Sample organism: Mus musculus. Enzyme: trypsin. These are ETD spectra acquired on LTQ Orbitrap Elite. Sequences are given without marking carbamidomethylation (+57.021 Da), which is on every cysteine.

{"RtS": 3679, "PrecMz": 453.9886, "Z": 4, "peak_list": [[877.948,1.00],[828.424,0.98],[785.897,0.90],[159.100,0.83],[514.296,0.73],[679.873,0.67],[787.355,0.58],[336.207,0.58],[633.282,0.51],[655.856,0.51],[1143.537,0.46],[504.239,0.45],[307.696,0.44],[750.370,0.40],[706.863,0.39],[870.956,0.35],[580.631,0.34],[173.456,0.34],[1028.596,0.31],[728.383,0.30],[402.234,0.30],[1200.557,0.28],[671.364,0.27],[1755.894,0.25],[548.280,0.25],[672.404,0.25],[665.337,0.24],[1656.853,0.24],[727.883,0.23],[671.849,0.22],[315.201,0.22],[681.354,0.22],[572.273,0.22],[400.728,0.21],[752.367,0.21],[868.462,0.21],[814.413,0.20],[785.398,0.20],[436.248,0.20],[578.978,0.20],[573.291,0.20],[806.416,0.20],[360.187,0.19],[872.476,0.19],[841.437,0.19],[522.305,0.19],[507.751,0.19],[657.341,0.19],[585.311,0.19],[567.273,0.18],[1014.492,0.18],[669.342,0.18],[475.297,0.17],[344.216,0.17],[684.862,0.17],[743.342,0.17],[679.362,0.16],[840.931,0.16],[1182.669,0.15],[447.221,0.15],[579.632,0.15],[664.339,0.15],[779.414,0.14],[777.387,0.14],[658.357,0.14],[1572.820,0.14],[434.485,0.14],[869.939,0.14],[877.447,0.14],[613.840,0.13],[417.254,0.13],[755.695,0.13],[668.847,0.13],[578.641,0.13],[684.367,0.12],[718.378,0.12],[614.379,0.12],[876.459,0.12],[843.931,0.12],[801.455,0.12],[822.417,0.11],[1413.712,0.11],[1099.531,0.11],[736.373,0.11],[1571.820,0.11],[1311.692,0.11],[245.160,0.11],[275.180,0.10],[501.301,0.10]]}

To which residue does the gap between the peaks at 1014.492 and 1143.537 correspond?
They sit 129.045 apart, and that matches glutamate (E) (residue mass 129.043).

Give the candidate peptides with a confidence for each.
{"GLGDSGEGPRAEGLVSRR": 0.99}

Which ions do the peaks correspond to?
159.100 → z1
315.201 → z2
402.234 → z3
501.301 → z4
614.379 → z5
307.696 → z5^2+
336.207 → z6^2+
400.728 → z7^2+
436.248 → z8^2+
514.296 → z9^2+
655.856 → z12^2+
684.367 → z13^2+
727.883 → z14^2+
785.398 → z15^2+
580.631 → z17^3+
245.160 → c3
360.187 → c4
447.221 → c5
504.239 → c6
633.282 → c7
787.355 → c9
1014.492 → c11
507.751 → c11^2+
1143.537 → c12
572.273 → c12^2+
1200.557 → c13
706.863 → c15^2+
750.370 → c16^2+
828.424 → c17^2+
801.455 → z7+1
1028.596 → z9+1
1182.669 → z11+1
684.862 → z13^2+ isotope
728.383 → z14^2+ isotope

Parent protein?
Aspartate beta-hydroxylase domain-containing protein 1 (Asphd1, Q2TA57), residues 102 to 119.

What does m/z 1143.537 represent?
m/z 1143.537 is c12: the first 12 residues (GLGDSGEGPRAE), charge 1+.

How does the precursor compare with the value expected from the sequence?
Using the theoretical m/z of 453.9882, one obtains an error of +0.8 ppm.

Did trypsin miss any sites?
The number of missed sites is 2: after R10 and R17.